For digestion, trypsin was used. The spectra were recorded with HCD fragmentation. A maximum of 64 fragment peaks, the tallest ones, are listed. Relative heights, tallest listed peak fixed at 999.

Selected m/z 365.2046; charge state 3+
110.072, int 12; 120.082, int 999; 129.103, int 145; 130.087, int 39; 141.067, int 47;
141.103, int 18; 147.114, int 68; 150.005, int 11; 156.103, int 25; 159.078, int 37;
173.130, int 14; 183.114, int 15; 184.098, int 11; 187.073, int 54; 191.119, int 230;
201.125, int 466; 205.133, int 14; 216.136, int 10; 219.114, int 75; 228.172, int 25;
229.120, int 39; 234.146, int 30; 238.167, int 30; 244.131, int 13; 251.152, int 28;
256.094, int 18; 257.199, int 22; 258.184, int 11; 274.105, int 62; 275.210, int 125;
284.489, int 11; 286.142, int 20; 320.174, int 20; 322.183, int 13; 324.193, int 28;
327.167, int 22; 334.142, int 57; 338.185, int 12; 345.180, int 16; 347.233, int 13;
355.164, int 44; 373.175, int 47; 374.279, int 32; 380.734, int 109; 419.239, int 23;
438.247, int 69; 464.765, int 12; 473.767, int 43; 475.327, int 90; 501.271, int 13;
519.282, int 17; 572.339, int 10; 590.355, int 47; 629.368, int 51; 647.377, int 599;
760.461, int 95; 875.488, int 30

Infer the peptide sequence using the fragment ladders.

Neutral precursor mass: 1092.592 Da, from m/z 365.2046 at charge 3+.

y series | from C-terminus | start H2O + H+ (19.018):
y1 147.114: +128.096 = K
y2 275.210: +128.096 = K
y3 374.279: +99.069 = V
y4 475.327: +101.048 = T
y5 590.355: +115.028 = tentatively D
y6 647.377: +57.022 = G
y7 760.461: +113.084 = L/I
y8 875.488: +115.027 = D
Last y ion to MH+: 218.11 = maybe A + F; order not shown

b series, read from the N-terminus, starting from a proton (1.007):
b2 219.114: +218.107 = maybe A + F; order not shown
b3 334.142: +115.028 = D

These steps get as far as {218.107}DLG{115.028}TVKK, leaving the gaps open. Mass does not tell L from I, so L stands for either.

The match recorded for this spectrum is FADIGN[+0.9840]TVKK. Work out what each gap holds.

218.107: FA, 218.106 by calculation
115.028: N[+0.9840], 115.027 by calculation
Whole peptide: calculated 1092.582 Da, measured 1092.592.

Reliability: 99%
Fragment matches: {"immonium F": 120.082, "y6": 647.377, "int. TV": 201.125, "a2": 191.119, "y1-H2O": 129.103, "y2": 275.210, "y7^2": 380.734, "y7": 760.461, "y4": 475.327, "b2": 219.114, "y8^2": 438.247, "y1": 147.114, "int. GN[+0.9840]T": 274.105, "b3": 334.142, "int. AD": 187.073, "y6-H2O": 629.368, "y5": 590.355, "int. GN[+0.9840]TV": 373.175, "y9^2": 473.767, "y1-NH3": 130.087, "int. DI": 229.120, "int. AD-CO": 159.078, "y3": 374.279, "y8": 875.488, "y4^2": 238.167, "y6^2": 324.193, "int. VK": 228.172, "y2-H2O": 257.199, "int. DIG": 286.142, "int. GN[+0.9840]T-H2O": 256.094, "int. TV-H2O": 183.114, "int. TV-CO": 173.130, "y9-H2O^2": 464.765, "y2-NH3": 258.184, "y5-H2O": 572.339}